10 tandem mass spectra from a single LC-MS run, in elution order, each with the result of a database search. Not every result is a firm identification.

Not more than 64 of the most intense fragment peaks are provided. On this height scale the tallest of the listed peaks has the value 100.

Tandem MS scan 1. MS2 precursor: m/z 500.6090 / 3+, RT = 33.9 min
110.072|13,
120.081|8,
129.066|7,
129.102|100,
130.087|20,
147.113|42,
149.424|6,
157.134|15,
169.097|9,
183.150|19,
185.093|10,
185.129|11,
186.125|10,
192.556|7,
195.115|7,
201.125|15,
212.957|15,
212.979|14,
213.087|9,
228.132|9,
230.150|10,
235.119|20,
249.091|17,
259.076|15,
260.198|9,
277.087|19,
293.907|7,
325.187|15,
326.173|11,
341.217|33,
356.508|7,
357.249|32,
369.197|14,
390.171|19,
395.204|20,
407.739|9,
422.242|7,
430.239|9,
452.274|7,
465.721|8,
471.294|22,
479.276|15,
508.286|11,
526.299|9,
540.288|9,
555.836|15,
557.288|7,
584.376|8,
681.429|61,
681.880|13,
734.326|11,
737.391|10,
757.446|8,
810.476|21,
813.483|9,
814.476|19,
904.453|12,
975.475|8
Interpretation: M[Oxidation]EIATKEPLNPIK
Confidence in the match: near certain
Modifications: oxidation on M1
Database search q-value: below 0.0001
Peak identities: 147.113 = y1, 260.198 = y2, 357.249 = y3, 471.294 = y4, 584.376 = y5, 681.429 = y6, 341.217 = y6²⁺, 810.476 = y7, 555.836 = y10²⁺, 277.087 = b2, 390.171 = b3, 129.102 = y1-H2O, 130.087 = y1-NH3, 213.087 = b2-CH4SO, 259.076 = b2-H2O, 326.173 = b3-CH4SO, 249.091 = a2, 479.276 = p-CH4SO³⁺, 325.187 = PLN internal, 422.242 = PLNP internal

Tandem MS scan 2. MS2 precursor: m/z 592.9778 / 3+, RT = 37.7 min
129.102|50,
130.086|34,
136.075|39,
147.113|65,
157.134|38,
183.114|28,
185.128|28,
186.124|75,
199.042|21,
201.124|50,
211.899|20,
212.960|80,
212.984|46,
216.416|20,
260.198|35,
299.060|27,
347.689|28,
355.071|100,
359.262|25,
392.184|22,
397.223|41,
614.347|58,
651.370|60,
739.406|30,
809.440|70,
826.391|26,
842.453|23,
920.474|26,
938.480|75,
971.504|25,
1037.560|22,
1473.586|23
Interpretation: EVHKM[Oxidation]VVESAYEVIK
Confidence in the match: near certain
Modifications: oxidation on M5
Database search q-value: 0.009
Peak identities: 147.113 = y1, 260.198 = y2, 359.262 = y3, 651.370 = y5, 809.440 = y7, 938.480 = y8, 1037.560 = y9, 129.102 = y1-H2O, 130.086 = y1-NH3, 920.474 = y8-H2O, 201.124 = a2, 392.184 = YEV internal, 136.075 = immonium Y

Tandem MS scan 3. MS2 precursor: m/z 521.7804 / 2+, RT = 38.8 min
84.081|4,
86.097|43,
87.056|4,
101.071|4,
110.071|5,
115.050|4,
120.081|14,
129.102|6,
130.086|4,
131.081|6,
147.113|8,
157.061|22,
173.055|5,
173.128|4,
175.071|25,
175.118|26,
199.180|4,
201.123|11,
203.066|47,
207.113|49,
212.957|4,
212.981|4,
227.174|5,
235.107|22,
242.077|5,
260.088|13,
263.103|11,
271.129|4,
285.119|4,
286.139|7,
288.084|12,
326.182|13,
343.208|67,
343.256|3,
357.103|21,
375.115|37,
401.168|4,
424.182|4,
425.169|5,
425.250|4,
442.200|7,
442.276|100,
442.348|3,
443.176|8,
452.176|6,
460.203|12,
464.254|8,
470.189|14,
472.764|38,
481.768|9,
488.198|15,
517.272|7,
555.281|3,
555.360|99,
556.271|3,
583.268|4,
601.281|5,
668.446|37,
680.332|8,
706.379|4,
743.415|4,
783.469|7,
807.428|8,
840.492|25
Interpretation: SDGDLIVPAR
Confidence in the match: near certain
Modifications: none
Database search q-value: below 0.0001
Peak identities: 175.118 = y1, 343.208 = y3, 442.276 = y4, 555.360 = y5, 668.446 = y6, 783.469 = y7, 840.492 = y8, 203.066 = b2, 260.088 = b3, 375.115 = b4, 488.198 = b5, 601.281 = b6, 326.182 = y3-NH3, 425.250 = y4-NH3, 242.077 = b3-H2O, 357.103 = b4-H2O, 470.189 = b5-H2O, 583.268 = b6-H2O, 175.071 = a2, 460.203 = a5, 173.055 = DG internal, 199.180 = LI-CO internal, 227.174 = LI internal, 286.139 = GDL internal, 288.084 = DGD internal, 401.168 = DGDL internal, 86.097 = immonium L/I

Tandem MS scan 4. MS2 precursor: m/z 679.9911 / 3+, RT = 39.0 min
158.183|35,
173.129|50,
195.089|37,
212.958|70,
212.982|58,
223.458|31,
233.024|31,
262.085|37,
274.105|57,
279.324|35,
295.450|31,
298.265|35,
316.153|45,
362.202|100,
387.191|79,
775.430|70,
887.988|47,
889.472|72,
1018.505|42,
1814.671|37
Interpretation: ISDAIMNM[Oxidation]QENSVQVSQK
Confidence in the match: toss-up
Other contenders: ISDAIM[Oxidation]NMQENSVQVSQK (toss-up)
The peaks do not settle the modification site.
Peak identities under the best match: 362.202 = y3, 775.430 = y7, 889.472 = y8, 1018.505 = y9, 316.153 = b3, 387.191 = b4, 173.129 = a2, 262.085 = NM[Oxidation] internal, 274.105 = SDA internal

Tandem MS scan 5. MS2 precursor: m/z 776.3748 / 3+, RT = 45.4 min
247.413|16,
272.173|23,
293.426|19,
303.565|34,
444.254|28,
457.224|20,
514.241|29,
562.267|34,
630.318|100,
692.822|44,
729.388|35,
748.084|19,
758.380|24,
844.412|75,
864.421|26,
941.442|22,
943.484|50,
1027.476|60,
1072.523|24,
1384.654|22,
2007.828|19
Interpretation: KHPDADSLYVEEVDVGETAPR
Confidence in the match: very likely
Modifications: none
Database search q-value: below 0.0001
Peak identities: 272.173 = y2, 444.254 = y4, 630.318 = y6, 729.388 = y7, 844.412 = y8, 943.484 = y9, 1072.523 = y10, 864.421 = b8, 1027.476 = b9, 514.241 = b9²⁺, 1384.654 = b12, 692.822 = b12²⁺, 457.224 = VEEV internal

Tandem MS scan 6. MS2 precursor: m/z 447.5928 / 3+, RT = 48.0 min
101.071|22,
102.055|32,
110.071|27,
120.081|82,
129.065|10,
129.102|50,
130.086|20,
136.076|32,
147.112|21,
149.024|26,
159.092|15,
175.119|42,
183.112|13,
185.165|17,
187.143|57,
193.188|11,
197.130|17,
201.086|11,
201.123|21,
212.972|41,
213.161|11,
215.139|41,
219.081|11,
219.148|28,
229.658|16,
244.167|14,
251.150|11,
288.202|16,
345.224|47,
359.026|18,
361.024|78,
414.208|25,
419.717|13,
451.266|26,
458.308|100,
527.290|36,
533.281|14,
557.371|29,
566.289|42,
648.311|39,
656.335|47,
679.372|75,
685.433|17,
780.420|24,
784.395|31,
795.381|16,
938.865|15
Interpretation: RQELEQVLGIR
Confidence in the match: near certain
Modifications: none
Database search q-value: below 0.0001
Peak identities: 175.119 = y1, 288.202 = y2, 345.224 = y3, 458.308 = y4, 229.658 = y4²⁺, 557.371 = y5, 685.433 = y6, 414.208 = b3, 527.290 = b4, 656.335 = b5, 784.395 = b6, 101.071 = immonium Q, 102.055 = immonium E

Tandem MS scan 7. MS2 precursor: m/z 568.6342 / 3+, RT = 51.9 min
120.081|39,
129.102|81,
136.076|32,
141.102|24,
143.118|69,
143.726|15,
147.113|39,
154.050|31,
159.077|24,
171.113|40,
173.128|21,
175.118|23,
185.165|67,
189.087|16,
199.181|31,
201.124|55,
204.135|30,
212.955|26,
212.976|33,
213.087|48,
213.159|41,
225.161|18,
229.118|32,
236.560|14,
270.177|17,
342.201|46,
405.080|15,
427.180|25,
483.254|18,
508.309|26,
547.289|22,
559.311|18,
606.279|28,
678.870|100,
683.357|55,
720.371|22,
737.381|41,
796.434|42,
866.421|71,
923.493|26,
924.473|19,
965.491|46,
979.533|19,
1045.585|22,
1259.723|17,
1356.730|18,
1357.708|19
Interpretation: ISM[Oxidation]PDVDLDLKGSLGK
Confidence in the match: likely
Peak identities: 147.113 = y1, 204.135 = y2, 1045.585 = y10, 1356.730 = y13, 678.870 = y13²⁺, 201.124 = b2, 129.102 = y1-H2O, 173.128 = a2
Probably co-isolated: GLVENDFLTK, 2+, precursor 568.30. Ions: 171.113 = b2, 508.309 = y4, 737.381 = y6, 866.421 = y7, 965.491 = y8

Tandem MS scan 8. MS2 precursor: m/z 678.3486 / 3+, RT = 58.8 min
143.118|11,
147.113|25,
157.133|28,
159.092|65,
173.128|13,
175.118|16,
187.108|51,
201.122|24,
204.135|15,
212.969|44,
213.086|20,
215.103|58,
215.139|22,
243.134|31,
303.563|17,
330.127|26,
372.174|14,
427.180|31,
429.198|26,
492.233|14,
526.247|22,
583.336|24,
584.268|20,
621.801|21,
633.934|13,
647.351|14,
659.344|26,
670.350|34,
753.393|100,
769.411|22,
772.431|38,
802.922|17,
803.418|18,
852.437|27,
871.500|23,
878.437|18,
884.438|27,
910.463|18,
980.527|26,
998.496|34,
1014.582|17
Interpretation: VDVDVPDVDVKGPDWHLK
Confidence in the match: very likely
Modifications: none
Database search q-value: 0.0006
Peak identities: 147.113 = y1, 583.336 = y4, 852.437 = y7, 980.527 = y8, 647.351 = y11²⁺, 753.393 = y13²⁺, 802.922 = y14²⁺, 215.103 = b2, 429.198 = b4, 659.344 = b13-H2O²⁺, 187.108 = a2, 213.086 = PD internal, 330.127 = DVD internal, 427.180 = DVPD internal, 526.247 = PDVDV internal, 159.092 = immonium W, 803.418 = y14²⁺+i

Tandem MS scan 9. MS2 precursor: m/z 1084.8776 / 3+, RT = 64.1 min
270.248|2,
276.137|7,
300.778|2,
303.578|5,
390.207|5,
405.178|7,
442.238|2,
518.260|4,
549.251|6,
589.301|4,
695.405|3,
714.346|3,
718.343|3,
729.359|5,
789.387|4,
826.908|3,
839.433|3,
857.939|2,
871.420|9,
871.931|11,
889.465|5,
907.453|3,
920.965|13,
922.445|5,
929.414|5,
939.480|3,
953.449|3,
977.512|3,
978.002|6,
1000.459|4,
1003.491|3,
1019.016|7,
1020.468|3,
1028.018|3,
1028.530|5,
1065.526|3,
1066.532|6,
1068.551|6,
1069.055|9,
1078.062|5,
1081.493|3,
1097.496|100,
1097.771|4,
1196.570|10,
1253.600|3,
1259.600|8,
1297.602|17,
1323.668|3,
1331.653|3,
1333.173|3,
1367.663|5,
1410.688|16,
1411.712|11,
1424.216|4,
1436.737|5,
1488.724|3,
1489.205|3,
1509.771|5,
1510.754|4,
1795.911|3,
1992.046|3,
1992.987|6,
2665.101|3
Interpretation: M[Oxidation]KETAEAFLGYTVTNAVITVPAYFNDSQR
Confidence in the match: very likely
Modifications: oxidation on M1
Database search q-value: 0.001
Peak identities: 390.207 = y3, 929.414 = y7, 1000.459 = y8, 1097.496 = y9, 549.251 = y9²⁺, 1196.570 = y10, 1297.602 = y11, 1410.688 = y12, 1509.771 = y13, 1795.911 = y16, 1489.205 = y27²⁺, 276.137 = b2, 405.178 = b3, 729.359 = b13²⁺, 889.465 = y16-H2O²⁺, 939.480 = y17-NH3²⁺, 1020.468 = b9-NH3

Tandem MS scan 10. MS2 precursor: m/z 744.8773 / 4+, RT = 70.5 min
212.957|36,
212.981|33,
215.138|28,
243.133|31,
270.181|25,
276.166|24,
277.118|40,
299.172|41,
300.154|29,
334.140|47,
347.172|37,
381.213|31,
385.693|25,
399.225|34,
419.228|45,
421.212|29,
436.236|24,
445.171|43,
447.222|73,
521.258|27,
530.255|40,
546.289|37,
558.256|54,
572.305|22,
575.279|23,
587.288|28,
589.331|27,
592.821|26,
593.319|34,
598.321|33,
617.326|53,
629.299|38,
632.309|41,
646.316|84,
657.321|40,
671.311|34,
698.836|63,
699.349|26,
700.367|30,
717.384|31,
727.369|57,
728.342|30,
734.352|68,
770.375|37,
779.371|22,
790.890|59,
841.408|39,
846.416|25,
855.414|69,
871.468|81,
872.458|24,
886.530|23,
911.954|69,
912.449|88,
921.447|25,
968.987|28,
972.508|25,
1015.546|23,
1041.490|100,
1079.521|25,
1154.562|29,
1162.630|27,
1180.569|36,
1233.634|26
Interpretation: AREDAQVAAEILEIADTTSGDKSSLETR
Confidence in the match: very likely
Modifications: none
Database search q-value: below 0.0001
Peak identities: 276.166 = y2, 1079.521 = y10, 1180.569 = y11, 698.836 = y13²⁺, 734.352 = y14²⁺, 790.890 = y15²⁺, 855.414 = y16²⁺, 911.954 = y17²⁺, 671.311 = b6, 770.375 = b7, 385.693 = b7²⁺, 841.408 = b8, 421.212 = b8²⁺, 912.449 = b9, 1041.490 = b10, 521.258 = b10²⁺, 1154.562 = b11, 632.309 = y12-H2O²⁺, 846.416 = y16-H2O²⁺, 299.172 = AQV internal, 300.154 = IAD internal

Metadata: Sample: Bos taurus. The study asks why Holstein dairy cows with high milk urea concentrations have lower renal clearance of urea, uric acid and creatinine. It compares renal clearance and the kidney cortex and medulla proteome of 9 high-milk-urea cows with 9 low-milk-urea cows kept on the same diet. Sample details: strain: German Holstein; material: kidney cortex and medulla; medium: total mixed ration, 15% crude protein. The digesting enzyme was trypsin. Run on Q Exactive HF.